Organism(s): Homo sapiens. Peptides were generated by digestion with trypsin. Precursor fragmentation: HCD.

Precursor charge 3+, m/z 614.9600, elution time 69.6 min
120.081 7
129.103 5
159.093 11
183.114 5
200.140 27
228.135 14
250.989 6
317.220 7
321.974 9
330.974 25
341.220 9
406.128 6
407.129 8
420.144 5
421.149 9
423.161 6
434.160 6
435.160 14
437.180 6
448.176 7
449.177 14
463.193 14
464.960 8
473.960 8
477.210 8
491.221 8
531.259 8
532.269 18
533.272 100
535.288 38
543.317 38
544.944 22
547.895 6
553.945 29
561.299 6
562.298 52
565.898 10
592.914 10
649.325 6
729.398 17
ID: NLIDEDGN[Deamidated]NQWPEGLK
Estimated confidence: 35%
Not ruled out: NLIDEDGNN[Deamidated]QWPEGLK [30%]; NLIDEDGNNQ[Deamidated]WPEGLK [15%]; NLIDEDGNNQWPEGLK with an M+1 precursor [5%]
From protein: Importin-5 (IPO5, O00410); Protein's organism: Homo sapiens
Annotation for the first candidate:
120.081 7 ?
129.103 5 y1-H2O
159.093 11 immonium W
183.114 5 ?
200.140 27 a2
228.135 14 b2
250.989 6 ?
317.220 7 y3
321.974 9 ?
330.974 25 ?
341.220 9 b3
406.128 6 ?
407.129 8 ?
420.144 5 ?
421.149 9 ?
423.161 6 ?
434.160 6 ?
435.160 14 ?
437.180 6 ?
448.176 7 ?
449.177 14 ?
463.193 14 ?
464.960 8 ?
473.960 8 ?
477.210 8 ?
491.221 8 ?
531.259 8 ?
532.269 18 ?
533.272 100 ?
535.288 38 ?
543.317 38 y5
544.944 22 ?
547.895 6 ?
553.945 29 ?
561.299 6 ?
562.298 52 ?
565.898 10 ?
592.914 10 ?
649.325 6 ?
729.398 17 y6